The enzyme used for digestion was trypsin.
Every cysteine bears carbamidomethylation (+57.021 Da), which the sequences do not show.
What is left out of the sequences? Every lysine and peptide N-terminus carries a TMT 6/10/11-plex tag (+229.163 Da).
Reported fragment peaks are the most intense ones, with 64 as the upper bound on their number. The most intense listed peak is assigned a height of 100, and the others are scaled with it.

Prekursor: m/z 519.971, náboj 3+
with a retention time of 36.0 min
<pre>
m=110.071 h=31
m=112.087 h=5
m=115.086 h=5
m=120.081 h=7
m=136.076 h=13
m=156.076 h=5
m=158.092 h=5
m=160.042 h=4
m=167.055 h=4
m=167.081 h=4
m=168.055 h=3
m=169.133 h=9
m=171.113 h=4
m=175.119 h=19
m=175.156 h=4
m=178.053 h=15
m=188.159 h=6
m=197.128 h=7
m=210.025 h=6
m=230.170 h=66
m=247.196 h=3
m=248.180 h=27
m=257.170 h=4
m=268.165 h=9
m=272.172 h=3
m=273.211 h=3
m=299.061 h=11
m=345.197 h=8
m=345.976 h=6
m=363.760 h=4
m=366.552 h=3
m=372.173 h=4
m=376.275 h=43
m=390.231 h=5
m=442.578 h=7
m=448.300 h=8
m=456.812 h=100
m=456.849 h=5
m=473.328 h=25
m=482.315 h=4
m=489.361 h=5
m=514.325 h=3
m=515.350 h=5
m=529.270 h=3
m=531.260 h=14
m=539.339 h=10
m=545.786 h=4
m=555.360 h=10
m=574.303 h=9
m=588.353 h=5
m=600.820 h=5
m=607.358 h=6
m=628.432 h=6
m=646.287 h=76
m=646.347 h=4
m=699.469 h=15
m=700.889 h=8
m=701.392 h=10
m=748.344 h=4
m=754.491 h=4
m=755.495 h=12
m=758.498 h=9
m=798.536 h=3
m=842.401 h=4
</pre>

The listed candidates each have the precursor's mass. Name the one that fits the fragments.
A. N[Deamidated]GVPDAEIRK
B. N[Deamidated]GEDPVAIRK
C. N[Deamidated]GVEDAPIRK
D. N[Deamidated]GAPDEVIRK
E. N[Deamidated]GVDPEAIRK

B; N[Deamidated]GEDPVAIRK. Matched b and y ions by option: 3 for A, 8 for B, 3 for C, 3 for D and 4 for E.

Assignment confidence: high
Identified fragments: [(376.275, "y1"), (456.812, "y6 2+"), (514.325, "y7 2+"), (607.358, "y9 2+"), (345.197, "b1"), (531.260, "b3"), (646.287, "b4"), (842.401, "b6"), (515.350, "y2-NH3"), (628.432, "y3-NH3"), (699.469, "y4-NH3"), (798.536, "y5-NH3"), (448.300, "y6-NH3 2+"), (268.165, "internal PVA"), (112.087, "Imm-R-NH3"), (230.170, "intact tag")]